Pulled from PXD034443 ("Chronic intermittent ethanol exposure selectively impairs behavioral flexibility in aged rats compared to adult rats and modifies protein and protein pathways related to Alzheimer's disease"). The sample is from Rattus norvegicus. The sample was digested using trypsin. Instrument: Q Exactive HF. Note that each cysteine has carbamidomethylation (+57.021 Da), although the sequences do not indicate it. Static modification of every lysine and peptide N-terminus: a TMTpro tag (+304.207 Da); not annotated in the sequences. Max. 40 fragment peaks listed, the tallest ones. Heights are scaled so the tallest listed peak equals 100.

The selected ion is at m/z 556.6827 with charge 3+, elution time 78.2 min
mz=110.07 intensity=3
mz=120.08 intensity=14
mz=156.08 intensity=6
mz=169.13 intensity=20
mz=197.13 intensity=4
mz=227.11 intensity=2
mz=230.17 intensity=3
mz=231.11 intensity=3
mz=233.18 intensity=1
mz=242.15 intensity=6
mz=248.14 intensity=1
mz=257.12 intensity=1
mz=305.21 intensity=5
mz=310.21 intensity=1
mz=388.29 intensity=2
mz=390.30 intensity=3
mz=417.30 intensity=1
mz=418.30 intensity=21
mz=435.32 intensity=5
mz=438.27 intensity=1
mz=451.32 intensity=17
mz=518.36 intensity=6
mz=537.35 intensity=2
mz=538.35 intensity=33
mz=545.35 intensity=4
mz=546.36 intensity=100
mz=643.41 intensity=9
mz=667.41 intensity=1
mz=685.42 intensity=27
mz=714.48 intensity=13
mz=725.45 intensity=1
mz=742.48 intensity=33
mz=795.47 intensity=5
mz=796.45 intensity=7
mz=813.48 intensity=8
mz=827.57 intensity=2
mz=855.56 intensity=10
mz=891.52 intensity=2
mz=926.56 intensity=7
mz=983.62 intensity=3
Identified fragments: 120.08: F immonium | 169.13: PV-CO internal | 197.13: PV internal | 242.15: LQ internal | 305.21: cleaved tag | 310.21: PVL internal | 390.30: a1 | 418.30: b1 | 438.27: QPVL internal | 451.32: y1 | 518.36: a2 | 538.35: y2 | 546.36: b2 | 643.41: b3 | 667.41: y3-H2O | 685.42: y3 | 714.48: a4 | 725.45: b4-NH3 | 742.48: b4 | 795.47: y4-H2O | 796.45: y4-NH3 | 813.48: y4 | 827.57: a5 | 855.56: b5 | 926.56: y5 | 983.62: b6
Ranked matches:
1. LQPVLQFSK: 0.99
Mods: only the fixed ones
Calculated monoisotopic mass: 1667.0267 Da
Mass error: -0.3 ppm
Intensity explained: 91%
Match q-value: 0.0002
Protein match: Spastin (Spast, A0A0G2K590)
Protein's organism: Rattus norvegicus
Measured neutral mass: 1667.026 Da